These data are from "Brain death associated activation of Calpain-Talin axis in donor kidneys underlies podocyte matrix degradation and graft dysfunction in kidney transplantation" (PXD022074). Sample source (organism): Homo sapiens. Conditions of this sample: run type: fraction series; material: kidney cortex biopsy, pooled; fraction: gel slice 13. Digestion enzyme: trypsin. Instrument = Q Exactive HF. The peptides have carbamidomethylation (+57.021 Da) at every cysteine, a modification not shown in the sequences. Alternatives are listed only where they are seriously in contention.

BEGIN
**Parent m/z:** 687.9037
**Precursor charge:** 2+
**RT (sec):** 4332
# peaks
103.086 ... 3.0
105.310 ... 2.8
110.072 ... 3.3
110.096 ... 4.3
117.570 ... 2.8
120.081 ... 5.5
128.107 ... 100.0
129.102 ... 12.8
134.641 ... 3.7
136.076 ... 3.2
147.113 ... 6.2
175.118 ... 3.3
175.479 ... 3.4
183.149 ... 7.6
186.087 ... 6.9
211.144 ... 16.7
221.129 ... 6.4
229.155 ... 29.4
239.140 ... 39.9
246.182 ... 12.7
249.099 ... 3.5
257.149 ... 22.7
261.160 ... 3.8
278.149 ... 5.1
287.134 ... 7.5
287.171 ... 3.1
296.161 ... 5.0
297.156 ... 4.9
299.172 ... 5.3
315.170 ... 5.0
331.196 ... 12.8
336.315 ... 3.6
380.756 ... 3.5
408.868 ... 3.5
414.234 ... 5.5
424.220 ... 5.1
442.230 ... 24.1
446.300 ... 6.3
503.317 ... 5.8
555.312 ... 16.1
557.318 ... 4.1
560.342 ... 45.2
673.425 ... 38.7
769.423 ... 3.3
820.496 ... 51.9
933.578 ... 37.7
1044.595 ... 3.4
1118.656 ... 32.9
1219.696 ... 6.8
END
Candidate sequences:
#1 (+42.01)-LTGQLFLGGSIVK [90%]
Molecular formula: C64H107N15O18; Calculated mass: 1373.7919 Da; Error: +0.7 ppm; Intensity explained: 83%; Backbone bonds with an ion: 10 of 12; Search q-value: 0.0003; Order taken from the database: G3-Q4, S10-I11
Matched peaks:
a(1)	128.107
y(8)	820.496
y(6)	560.342
b(2)-H2O	239.140
y(7)	673.425
y(9)	933.578
y(11)	1118.656
a(2)	229.155
b(4)	442.230
b(2)	257.149
b(5)	555.312
y(1)-H2O	129.102
y(2)	246.182
internal TGQ	287.134
internal GQ	186.087
y(12)	1219.696
y(4)	446.300
y(1)	147.113
y(5)	503.317
imm(F)	120.081
a(4)	414.234
internal GQL	299.172
b(4)-H2O	424.220
b(3)-H2O	296.161
internal LF	261.160
y(10)-NH3	1044.595